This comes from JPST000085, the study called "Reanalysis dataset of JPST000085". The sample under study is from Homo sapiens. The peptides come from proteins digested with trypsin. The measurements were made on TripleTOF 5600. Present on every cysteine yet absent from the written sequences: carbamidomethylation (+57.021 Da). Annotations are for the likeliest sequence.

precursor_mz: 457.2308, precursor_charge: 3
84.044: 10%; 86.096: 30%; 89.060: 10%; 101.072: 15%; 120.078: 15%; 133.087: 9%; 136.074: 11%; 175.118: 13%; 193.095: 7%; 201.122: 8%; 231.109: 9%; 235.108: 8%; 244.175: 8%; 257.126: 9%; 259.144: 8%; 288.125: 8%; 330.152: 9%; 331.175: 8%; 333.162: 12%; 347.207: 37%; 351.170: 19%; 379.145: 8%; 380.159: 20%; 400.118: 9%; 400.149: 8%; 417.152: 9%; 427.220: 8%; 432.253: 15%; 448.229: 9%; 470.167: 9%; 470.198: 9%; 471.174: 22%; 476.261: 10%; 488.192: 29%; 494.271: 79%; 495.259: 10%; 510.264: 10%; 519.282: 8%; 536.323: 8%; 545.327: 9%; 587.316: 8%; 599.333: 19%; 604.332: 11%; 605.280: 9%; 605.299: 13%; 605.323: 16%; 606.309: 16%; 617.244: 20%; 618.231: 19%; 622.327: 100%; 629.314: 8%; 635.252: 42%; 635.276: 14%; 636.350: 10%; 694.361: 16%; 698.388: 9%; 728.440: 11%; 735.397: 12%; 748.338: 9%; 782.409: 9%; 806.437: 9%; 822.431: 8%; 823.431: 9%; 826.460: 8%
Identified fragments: 175.118: y1 +R; 347.207: y3 +AT; 494.271: y4 +F; 622.327: y5 +Q; 735.397: y6 +I; 257.126: b2 +QQ; 417.152: b3 +C; 488.192: b4 +A; 635.252: b5 +F; 748.338: b6 +I; 259.144: y2-NH3; 476.261: y4-H2O; 605.299: y5-NH3; 617.244: b5-H2O; 618.231: b5-NH3; 101.072: a1; 84.044: Imm-Q-NH3; 86.096: Imm-L/I; 120.078: Imm-F
Sequence: QQCAFIQFATR
Match confidence: very likely
Modifications: only the fixed ones
Elemental formula: C60H92N18O17S
Mass error: +7.1 ppm
Explained intensity: 50%
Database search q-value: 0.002
Protein's organism: Homo sapiens
Observed mass: 1368.671 Da
Order not shown by the fragments: A9-T10